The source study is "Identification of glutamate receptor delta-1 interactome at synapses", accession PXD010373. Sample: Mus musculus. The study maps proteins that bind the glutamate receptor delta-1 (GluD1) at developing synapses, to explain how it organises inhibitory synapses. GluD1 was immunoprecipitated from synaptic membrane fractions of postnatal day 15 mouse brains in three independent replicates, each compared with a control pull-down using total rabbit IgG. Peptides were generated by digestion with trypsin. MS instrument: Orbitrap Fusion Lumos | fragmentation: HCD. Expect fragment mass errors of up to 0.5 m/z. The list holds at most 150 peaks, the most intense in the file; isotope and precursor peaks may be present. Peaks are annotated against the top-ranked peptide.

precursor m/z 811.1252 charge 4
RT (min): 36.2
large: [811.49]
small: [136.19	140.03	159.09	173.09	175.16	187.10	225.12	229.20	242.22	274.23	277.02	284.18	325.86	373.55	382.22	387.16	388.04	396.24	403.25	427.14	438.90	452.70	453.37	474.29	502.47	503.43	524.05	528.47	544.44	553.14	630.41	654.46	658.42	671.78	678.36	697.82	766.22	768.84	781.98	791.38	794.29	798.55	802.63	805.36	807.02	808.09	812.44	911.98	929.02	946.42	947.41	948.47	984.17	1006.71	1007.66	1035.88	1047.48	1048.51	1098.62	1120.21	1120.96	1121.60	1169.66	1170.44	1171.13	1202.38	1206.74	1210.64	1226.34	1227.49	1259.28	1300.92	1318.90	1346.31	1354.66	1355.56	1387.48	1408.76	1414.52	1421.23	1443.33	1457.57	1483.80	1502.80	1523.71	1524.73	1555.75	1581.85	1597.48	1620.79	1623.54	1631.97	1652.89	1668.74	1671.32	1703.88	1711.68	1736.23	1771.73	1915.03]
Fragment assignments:
- 175.16: y(1)
- 274.23: y(2)
- 403.25: y(3)
- 946.42: y(8)
- 1047.48: y(9)
- 1210.64: y(10)
- 1120.21: y(20)(2+)
- 1169.66: y(21)(2+)
- 1226.34: y(22)(2+)
- 1006.71: y(27)(3+)
- 1035.88: y(28)(3+)
- 225.12: b(2)
- 427.14: b(4)
- 654.46: b(6)
- 791.38: b(7)
- 396.24: b(7)(2+)
- 452.70: b(8)(2+)
- 502.47: b(9)(2+)
- 766.22: b(21)(3+)
- 781.98: y(14)-H2O(2+)
- 807.02: parent-H2O(4+)
- 136.19: imm(Y)
- 947.41: y(8) M+1
- 1048.51: y(9) M+1
Proposed sequence: HSSDINHLVTQGRESPEGSYTDDANQEVR
How sure: 99%
Lower-ranked matches: none
Mods: none; Elemental formula: C132H205N43O53; Theoretical neutral mass: 3240.4668 Da; Mass error: +1.5 ppm; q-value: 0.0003; Protein: Formin-binding protein 1-like (Fnbp1l, Q8K012); Location: 487-515; Observed mass: 3240.472 Da; Order not shown by the fragments: S3-D4, I5-N6, T10-S19, D22-Q26